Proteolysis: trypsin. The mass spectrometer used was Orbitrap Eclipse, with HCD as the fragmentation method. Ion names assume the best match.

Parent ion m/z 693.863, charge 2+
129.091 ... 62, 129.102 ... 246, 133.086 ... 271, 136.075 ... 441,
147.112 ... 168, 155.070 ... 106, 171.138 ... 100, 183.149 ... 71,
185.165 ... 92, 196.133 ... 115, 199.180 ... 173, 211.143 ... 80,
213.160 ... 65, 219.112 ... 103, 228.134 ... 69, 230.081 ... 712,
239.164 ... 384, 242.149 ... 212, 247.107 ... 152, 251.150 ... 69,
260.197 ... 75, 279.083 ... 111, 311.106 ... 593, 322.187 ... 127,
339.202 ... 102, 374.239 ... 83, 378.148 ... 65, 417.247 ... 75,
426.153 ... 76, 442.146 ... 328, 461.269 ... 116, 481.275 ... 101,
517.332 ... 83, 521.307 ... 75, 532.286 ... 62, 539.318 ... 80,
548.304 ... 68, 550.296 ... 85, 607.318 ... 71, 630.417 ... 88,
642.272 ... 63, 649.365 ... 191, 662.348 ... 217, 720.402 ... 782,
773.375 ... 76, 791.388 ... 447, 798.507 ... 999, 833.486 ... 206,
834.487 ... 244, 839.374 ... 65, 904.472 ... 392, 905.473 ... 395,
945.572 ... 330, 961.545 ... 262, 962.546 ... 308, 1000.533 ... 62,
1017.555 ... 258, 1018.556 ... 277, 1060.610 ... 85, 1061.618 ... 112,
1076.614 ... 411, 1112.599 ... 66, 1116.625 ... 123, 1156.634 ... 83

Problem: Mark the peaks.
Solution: {"798.507": "y(8)", "311.106": "b(2)", "136.075": "imm(Y)", "1076.614": "y(10)", "945.572": "y(9)", "442.146": "b(3)", "129.102": "y(1)-18", "242.149": "int ALG", "147.112": "y(1)", "247.107": "b(2)-64", "339.202": "int PALG", "630.417": "y(6)", "517.332": "y(5)", "539.318": "int PALGSL", "426.153": "int M(+15.99)MF", "260.197": "y(2)", "378.148": "b(3)-64"}

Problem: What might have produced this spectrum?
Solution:
- YM(+15.99)MFPALGSLLK (prob. 0.99)

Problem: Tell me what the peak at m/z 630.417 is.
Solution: At m/z 630.417 the ion is y(6), which denotes the last 6 residues (LGSLLK), charge 1+.